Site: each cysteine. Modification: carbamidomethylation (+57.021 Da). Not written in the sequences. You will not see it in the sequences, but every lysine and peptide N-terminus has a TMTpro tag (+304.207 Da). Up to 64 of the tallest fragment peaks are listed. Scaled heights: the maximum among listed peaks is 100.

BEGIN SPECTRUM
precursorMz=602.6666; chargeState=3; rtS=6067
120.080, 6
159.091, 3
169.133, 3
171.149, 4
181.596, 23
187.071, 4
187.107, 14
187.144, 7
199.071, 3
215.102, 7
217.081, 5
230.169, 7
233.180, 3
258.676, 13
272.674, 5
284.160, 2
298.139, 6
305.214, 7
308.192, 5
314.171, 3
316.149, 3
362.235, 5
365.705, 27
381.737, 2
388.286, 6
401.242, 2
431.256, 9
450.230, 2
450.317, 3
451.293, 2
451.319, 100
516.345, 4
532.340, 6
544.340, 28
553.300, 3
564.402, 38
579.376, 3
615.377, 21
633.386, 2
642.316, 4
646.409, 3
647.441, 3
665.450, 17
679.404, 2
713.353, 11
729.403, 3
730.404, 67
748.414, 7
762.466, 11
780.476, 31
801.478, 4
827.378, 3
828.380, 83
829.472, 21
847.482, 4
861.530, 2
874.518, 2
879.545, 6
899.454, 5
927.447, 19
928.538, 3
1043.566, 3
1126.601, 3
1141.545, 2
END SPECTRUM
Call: GS[Phospho]LADVVDTLK - high
PTMs: phosphorylation on S2; Molecular formula: C64[13C]14H135N14[15N]4O27P; Calculated monoisotopic mass: 1804.9833 Da; Precursor error: -2.9 ppm; Explained intensity: 76%; Bonds covered: 9 of 10; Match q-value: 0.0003; Measured neutral mass: 1804.978 Da; Residues whose order the peaks leave open: S2-L3
Assignments: 187.071 AD internal | 187.107 DV-CO internal | 199.071 DT-H2O internal | 215.102 DV internal | 217.081 DT internal | 298.139 VDT-H2O internal | 305.214 cleaved tag | 314.171 DVV internal | 316.149 VDT internal | 362.235 b1 | 381.737 y4-H2O^2 | 431.256 b2-H3PO4 | 451.319 y1 | 544.340 b3-H3PO4 | 564.402 y2 | 615.377 b4-H3PO4 | 642.316 b3 | 647.441 y3-H2O | 665.450 y3 | 713.353 b4 | 730.404 b5-H3PO4 | 762.466 y4-H2O | 780.476 y4 | 828.380 b5 | 829.472 b6-H3PO4 | 861.530 y5-H2O | 879.545 y5 | 899.454 a6 | 927.447 b6 | 928.538 b7-H3PO4 | 1043.566 b8-H3PO4 | 1141.545 b8

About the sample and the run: The sample under study is from Mus musculus. Sample details: strain: Collaborative Cross strains (mixed in multiplex); material: heart; treatment: fasted 6 hours; extract: Fe-NTA phosphopeptide enrichment; multiplexed samples: male and female mice of 58 Collaborative Cross strains plus pooled reference. Cleavage enzyme: trypsin. Fragmentation mode: HCD.